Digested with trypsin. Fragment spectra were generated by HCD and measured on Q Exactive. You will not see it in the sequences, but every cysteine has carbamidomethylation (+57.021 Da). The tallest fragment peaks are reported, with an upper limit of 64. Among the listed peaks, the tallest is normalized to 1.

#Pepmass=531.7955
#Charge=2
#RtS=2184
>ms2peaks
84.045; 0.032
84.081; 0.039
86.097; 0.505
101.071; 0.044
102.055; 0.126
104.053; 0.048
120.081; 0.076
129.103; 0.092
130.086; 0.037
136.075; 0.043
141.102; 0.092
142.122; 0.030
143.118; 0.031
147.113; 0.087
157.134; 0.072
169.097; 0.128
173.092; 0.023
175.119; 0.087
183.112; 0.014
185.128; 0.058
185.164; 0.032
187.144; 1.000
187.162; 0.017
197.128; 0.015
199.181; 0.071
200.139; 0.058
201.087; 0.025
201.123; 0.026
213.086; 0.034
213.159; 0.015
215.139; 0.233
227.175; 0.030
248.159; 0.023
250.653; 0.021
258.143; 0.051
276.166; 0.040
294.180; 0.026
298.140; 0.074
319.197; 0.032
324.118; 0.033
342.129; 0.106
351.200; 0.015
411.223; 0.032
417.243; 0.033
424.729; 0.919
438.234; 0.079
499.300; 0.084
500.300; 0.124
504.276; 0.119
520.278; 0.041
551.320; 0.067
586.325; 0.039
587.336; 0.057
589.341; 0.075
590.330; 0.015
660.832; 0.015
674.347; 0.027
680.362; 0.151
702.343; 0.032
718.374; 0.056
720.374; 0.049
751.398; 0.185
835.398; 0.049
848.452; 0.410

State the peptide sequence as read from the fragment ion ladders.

Taking the precursor at m/z 531.7955 with its charge of 2+, we get a neutral mass of 1061.576 Da.

y ions, from the C-terminus, starting at water plus a proton (19.018):
y1 147.113: +128.095 = K
y2 294.180: +147.067 = F
y3 351.200: +57.020 = G
y4 438.234: +87.034 = S
y5 551.320: +113.086 = L/I
y6 680.362: +129.042 = E
y7 751.398: +71.036 = A
y8 848.452: +97.054 = P
Mass difference, last y ion to MH+: 214.13 = a gap consistent with L/I + T

These singly charged ions give only part of the sequence: [214.13 Da]PAELSGFK. Any L could be I.

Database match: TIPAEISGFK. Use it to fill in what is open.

214.13 = TI (calculated 214.132)
Total: 1061.576 Da calculated, 1061.576 Da from the precursor.

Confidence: 0.99
Peak identities:
* 147.11 = y(1)
* 294.18 = y(2)
* 351.20 = y(3)
* 438.23 = y(4)
* 551.32 = y(5)
* 276.17 = y(5) 2+
* 680.36 = y(6)
* 751.40 = y(7)
* 848.45 = y(8)
* 424.73 = y(8) 2+
* 215.14 = b(2)
* 129.10 = y(1)-H2O
* 130.09 = y(1)-NH3
* 197.13 = b(2)-H2O
* 187.14 = a(2)
* 141.10 = internal PA-CO
* 169.10 = internal PA
* 173.09 = internal AE-CO
* 183.11 = internal IS-H2O
* 201.09 = internal AE
* 201.12 = internal IS
* 258.14 = internal ISG
* 298.14 = internal PAE
* 411.22 = internal IPAE
* 84.05 = immonium E-H2O
* 84.08 = immonium K-NH3
* 86.10 = immonium L/I
* 102.06 = immonium E
* 120.08 = immonium F